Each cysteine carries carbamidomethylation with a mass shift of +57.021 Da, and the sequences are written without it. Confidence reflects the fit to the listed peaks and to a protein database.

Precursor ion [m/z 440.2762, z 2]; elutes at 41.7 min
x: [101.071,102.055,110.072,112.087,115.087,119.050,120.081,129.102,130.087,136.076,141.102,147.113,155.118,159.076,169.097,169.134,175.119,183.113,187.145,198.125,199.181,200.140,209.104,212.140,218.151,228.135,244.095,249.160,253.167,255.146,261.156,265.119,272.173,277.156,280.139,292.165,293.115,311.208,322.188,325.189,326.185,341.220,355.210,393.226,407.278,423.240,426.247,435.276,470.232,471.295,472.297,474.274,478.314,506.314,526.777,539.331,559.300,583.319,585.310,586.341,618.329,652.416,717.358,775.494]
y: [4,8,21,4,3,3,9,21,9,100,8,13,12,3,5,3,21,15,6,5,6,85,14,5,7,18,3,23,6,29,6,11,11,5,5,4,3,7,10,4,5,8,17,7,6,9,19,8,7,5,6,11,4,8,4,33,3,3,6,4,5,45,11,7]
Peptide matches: {"NLLLAHAK": "50%", "NLIIAHAK": "50%"}
Mass alone cannot separate the I and L versions.
Observed mass: 878.538 Da
Annotated peaks (top candidate):
ion	m/z
Imm-H	110.072
y1-H2O	129.102
y1-NH3	130.087
y1	147.113
a2	200.140
y2	218.151
b2	228.135
int(AHA)	280.139
int(LAH)	322.188
b3	341.220
y3	355.210
int(LAHA)	393.226
y4	426.247
y5	539.331
y6	652.416

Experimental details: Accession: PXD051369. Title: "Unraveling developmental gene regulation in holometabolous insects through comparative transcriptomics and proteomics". Material from Bombyx mori was analysed. Recorded for this sample: material: whole animal; time: pupa, day 3 post-pupation; stage: pupa. Protease for the digest: trypsin. The peptide ions were fragmented by HCD; the mass spectrometer was Orbitrap Exploris 480.